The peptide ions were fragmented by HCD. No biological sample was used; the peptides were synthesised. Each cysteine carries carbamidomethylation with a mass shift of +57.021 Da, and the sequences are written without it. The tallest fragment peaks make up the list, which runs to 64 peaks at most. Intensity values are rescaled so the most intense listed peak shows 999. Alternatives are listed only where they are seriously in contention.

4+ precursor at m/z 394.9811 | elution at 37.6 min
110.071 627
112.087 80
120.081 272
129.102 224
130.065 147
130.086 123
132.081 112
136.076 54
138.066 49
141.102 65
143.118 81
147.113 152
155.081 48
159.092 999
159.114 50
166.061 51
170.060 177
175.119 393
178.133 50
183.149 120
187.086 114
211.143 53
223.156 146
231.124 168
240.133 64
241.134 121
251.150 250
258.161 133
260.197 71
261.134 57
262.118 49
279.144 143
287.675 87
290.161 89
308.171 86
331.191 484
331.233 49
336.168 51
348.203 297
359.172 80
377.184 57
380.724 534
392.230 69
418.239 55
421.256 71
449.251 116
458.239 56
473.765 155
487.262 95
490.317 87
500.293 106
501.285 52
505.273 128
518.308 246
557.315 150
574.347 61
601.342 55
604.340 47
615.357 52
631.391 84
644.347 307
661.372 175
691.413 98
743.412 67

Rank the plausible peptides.
PIHLGLWVSGSVRR - firm

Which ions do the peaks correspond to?
y1+ 175.119 | y5+ 574.347 | y5++ 287.675 | y6+ 661.372 | y6++ 331.191 | y7++ 380.724 | y8++ 473.765 | y11++ 615.357 | b2+ 211.143 | b3+ 348.203 | b5+ 518.308 | b6+ 631.391 | y5-NH3+ 557.315 | y6-NH3+ 644.347 | y7-NH3+ 743.412 | b5-H2O+ 500.293 | a2+ 183.149 | int IH-CO 223.156 | int IH 251.150 | int HLG 308.171 | int IHLG 421.256 | immonium H 110.071 | immonium R-NH3 112.087 | immonium W 159.092

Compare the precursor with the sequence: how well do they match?
The computed m/z is 394.9822; the error is therefore -2.8 ppm.